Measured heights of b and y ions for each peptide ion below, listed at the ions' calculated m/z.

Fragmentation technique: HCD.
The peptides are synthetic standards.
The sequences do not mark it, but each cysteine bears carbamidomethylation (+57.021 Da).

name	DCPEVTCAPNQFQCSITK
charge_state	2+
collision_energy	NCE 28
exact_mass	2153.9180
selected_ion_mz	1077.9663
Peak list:
mz 147.11 | ab 2.00 | label y(1); mz 248.16 | ab 9.00 | label y(2); mz 276.06 | ab 20.00 | label b(2); mz 361.24 | ab 3.00 | label y(3); mz 373.12 | ab 2.00 | label b(3); mz 448.28 | ab 6.00 | label y(4)
mz 502.16 | ab 32.01 | label b(4); mz 601.23 | ab 27.00 | label b(5); mz 608.31 | ab 11.00 | label y(5); mz 611.80 | ab 1.00 | label y(10)^2; mz 702.28 | ab 11.00 | label b(6); mz 727.33 | ab 3.00 | label y(12)^2
mz 736.37 | ab 9.00 | label y(6); mz 777.86 | ab 2.00 | label y(13)^2; mz 827.39 | ab 3.00 | label y(14)^2; mz 862.31 | ab 6.00 | label b(7); mz 883.43 | ab 10.00 | label y(7); mz 933.34 | ab 22.00 | label b(8)
mz 940.44 | ab 100.00 | label y(16)^2; mz 1011.49 | ab 4.00 | label y(8); mz 1020.45 | ab 3.00 | label y(17)^2; mz 1125.54 | ab 4.00 | label y(9); mz 1222.59 | ab 89.01 | label y(10); mz 1293.63 | ab 33.01 | label y(11)
mz 1419.57 | ab 1.00 | label b(12); mz 1453.66 | ab 23.00 | label y(12); mz 1554.70 | ab 36.01 | label y(13); mz 1653.77 | ab 6.00 | label y(14)

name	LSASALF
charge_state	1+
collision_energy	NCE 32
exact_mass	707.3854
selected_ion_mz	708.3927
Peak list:
mz 166.09 | ab 22.08 | label y(1); mz 201.12 | ab 32.47 | label b(2); mz 272.16 | ab 59.72 | label b(3); mz 279.17 | ab 33.76 | label y(2); mz 359.19 | ab 28.56 | label b(4); mz 430.23 | ab 100.00 | label b(5)
mz 543.31 | ab 12.99 | label b(6)

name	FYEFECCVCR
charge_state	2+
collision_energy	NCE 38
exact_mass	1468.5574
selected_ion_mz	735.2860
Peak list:
mz 175.12 | ab 33.01 | label y(1); mz 311.14 | ab 54.98 | label b(2); mz 335.15 | ab 36.01 | label y(2); mz 377.64 | ab 4.00 | label y(5)^2; mz 434.22 | ab 18.99 | label y(3); mz 440.18 | ab 18.01 | label b(3)
mz 594.25 | ab 35.01 | label y(4); mz 754.28 | ab 87.01 | label y(5); mz 883.32 | ab 68.02 | label y(6); mz 1030.39 | ab 100.00 | label y(7); mz 1159.43 | ab 85.99 | label y(8); mz 1322.50 | ab 11.00 | label y(9)

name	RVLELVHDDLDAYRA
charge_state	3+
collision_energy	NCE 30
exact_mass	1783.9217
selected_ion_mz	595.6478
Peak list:
mz 246.16 | ab 1.00 | label y(2); mz 306.20 | ab 2.00 | label b(5)^2; mz 369.26 | ab 2.00 | label b(3); mz 409.22 | ab 6.00 | label y(3); mz 424.26 | ab 33.01 | label b(7)^2; mz 480.26 | ab 31.01 | label y(4)
mz 481.77 | ab 33.01 | label b(8)^2; mz 498.30 | ab 21.00 | label b(4); mz 538.24 | ab 89.01 | label y(9)^2; mz 539.29 | ab 54.00 | label b(9)^2; mz 587.78 | ab 7.00 | label y(10)^2; mz 595.28 | ab 37.99 | label y(5)
mz 595.83 | ab 16.00 | label b(10)^2; mz 611.39 | ab 40.99 | label b(5); mz 644.32 | ab 6.00 | label y(11)^2; mz 653.34 | ab 32.01 | label b(11)^2; mz 688.86 | ab 12.00 | label b(12)^2; mz 708.37 | ab 23.00 | label y(6)
mz 710.46 | ab 100.00 | label b(6); mz 770.39 | ab 3.00 | label b(13)^2; mz 814.92 | ab 2.00 | label y(14)^2; mz 823.39 | ab 36.01 | label y(7); mz 847.51 | ab 2.00 | label b(7); mz 938.42 | ab 64.01 | label y(8)
mz 1075.48 | ab 15.00 | label y(9)

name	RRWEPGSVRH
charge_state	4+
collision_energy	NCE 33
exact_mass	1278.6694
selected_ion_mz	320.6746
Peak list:
mz 156.08 | ab 70.02 | label y(1); mz 157.11 | ab 18.99 | label b(2)^2; mz 206.13 | ab 3.00 | label y(3)^2; mz 250.15 | ab 9.00 | label b(3)^2; mz 312.18 | ab 33.01 | label y(2); mz 313.21 | ab 8.00 | label b(2)
mz 314.67 | ab 100.00 | label b(4)^2; mz 326.68 | ab 5.00 | label y(6)^2; mz 363.20 | ab 11.00 | label b(5)^2; mz 375.54 | ab 3.00 | label b(9)^3; mz 391.71 | ab 23.00 | label b(6)^2; mz 411.25 | ab 12.00 | label y(3)
mz 435.22 | ab 7.00 | label b(7)^2; mz 498.28 | ab 16.00 | label y(4); mz 499.29 | ab 5.00 | label b(3); mz 555.30 | ab 27.00 | label y(5); mz 628.33 | ab 2.00 | label b(4); mz 652.35 | ab 4.00 | label y(6)
mz 782.41 | ab 3.00 | label b(6)